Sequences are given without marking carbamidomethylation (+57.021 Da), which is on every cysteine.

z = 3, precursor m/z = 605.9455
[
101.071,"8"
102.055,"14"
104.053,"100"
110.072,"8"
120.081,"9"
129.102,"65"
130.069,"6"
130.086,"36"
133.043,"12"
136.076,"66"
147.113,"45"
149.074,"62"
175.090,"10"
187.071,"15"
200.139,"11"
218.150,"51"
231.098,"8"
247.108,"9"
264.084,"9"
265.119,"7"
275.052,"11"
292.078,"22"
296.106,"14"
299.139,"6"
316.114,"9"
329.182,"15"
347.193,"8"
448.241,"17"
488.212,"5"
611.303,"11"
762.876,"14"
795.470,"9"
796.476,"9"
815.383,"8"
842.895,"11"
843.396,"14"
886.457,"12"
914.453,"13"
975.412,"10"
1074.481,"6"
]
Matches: {"MCYYRFGQVYTEAK": "99%"}
Modifications: only the fixed ones | Monoisotopic mass: 1814.8120 Da | Error: +1.5 ppm | Neutral mass: 1814.815 Da
Fragment matches:
- 101.07: immonium Q
- 102.06: immonium E
- 104.05: immonium M
- 120.08: immonium F
- 129.10: y1-H2O
- 130.09: y1-NH3
- 133.04: immonium C(cam)
- 136.08: immonium Y
- 147.11: y1
- 200.14: y2-H2O
- 218.15: y2
- 231.10: internal TE
- 247.11: internal YT-H2O
- 264.08: a2
- 265.12: internal YT
- 292.08: b2
- 329.18: y3-H2O
- 347.19: y3
- 448.24: y4
- 611.30: y5
- 762.88: y12++
- 842.90: y13++
- 843.40: y13++ iso1

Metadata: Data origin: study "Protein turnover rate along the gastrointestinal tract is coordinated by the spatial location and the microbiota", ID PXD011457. This one is from Mus musculus. Conditions of this sample: fraction: SAX fraction pH 11. Digestion of the proteins employed trypsin. Fragmentation: HCD.